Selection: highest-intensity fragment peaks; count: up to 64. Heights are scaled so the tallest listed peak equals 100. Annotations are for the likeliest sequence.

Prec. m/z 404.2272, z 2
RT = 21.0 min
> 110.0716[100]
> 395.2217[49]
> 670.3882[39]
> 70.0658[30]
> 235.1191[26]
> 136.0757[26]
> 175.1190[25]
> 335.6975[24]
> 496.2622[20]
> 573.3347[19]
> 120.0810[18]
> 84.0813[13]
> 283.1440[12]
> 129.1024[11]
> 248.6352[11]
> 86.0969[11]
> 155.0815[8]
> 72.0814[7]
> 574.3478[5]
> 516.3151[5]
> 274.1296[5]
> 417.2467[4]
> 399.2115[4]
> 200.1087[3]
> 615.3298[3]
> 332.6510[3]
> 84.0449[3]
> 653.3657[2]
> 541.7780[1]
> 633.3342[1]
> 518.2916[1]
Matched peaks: y1 175.1190 | y3 417.2467 | y4 516.3151 | y5 573.3347 | y6 670.3882 | y6 2+ 335.6975 | b2 235.1191 | b6 633.3342 | y6-NH3 653.3657 | b3-H2O 274.1296 | b6-H2O 615.3298 | precursor-H2O 2+ 395.2217 | internal-PG 155.0815 | imm(P) 70.0658 | imm(V) 72.0814 | imm(E-H2O) 84.0449 | imm(L/I) 86.0969 | imm(H) 110.0716
Matches:
- HPGVLER | high
Formula: C35H58N12O10
Calculated monoisotopic mass: 806.4399 Da
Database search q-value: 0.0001
Protein: Nuclear receptor corepressor 2 (Ncor2, Q9WU42)
Position in protein: 1119-1125
Residues whose order the peaks leave open: L5-E6

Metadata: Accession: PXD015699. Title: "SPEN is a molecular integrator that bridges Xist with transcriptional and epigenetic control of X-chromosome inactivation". Sample organism: Mus musculus. The proteins were cleaved with trypsin. For these measurements the instrument was Q Exactive HF-X and fragmentation was done by HCD.